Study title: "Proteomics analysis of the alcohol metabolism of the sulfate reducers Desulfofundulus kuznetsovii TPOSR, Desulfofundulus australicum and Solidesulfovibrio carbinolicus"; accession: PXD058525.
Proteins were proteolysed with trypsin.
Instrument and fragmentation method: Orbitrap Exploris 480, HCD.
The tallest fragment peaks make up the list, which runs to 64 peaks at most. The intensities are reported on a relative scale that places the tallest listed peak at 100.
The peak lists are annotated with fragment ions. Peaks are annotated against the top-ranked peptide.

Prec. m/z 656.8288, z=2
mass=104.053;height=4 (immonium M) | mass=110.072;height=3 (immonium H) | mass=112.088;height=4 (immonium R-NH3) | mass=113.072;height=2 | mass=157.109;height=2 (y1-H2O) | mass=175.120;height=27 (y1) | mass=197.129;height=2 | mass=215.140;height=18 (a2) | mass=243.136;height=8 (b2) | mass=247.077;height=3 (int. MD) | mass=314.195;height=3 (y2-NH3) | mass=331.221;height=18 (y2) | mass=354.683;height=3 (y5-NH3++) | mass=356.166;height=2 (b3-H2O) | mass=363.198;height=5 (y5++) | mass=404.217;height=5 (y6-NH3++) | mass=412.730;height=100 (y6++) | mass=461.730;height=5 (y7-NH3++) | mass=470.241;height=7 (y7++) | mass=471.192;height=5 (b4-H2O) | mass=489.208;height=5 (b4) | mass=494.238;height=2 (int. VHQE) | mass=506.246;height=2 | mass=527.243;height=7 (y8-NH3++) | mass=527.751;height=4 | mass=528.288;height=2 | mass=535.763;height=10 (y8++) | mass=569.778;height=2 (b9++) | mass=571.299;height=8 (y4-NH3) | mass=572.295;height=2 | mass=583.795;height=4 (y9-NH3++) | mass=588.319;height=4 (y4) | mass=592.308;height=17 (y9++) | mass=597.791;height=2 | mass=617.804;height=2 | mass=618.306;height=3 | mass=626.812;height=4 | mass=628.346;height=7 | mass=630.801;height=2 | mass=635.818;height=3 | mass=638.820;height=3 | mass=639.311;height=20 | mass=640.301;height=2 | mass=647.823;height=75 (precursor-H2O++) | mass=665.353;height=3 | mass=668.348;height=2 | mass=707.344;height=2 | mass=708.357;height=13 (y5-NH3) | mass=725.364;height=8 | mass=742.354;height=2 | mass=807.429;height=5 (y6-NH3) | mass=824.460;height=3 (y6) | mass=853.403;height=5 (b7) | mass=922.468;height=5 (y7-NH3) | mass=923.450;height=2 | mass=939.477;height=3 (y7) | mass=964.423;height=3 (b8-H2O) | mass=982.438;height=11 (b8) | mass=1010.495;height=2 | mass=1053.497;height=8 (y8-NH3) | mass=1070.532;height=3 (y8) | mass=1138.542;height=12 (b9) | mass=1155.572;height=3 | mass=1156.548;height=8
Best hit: EIMDVHQERR
How sure: 99%
Elemental formula: C53H89N19O18S
Precursor mass error: +5.8 ppm
Explained intensity: 82%
Source protein: Aminotransferase (C3Y92_13280, A0A4P6HN30)
Location: 292-301
Observed mass: 1311.643 Da
Residues whose order the peaks leave open: none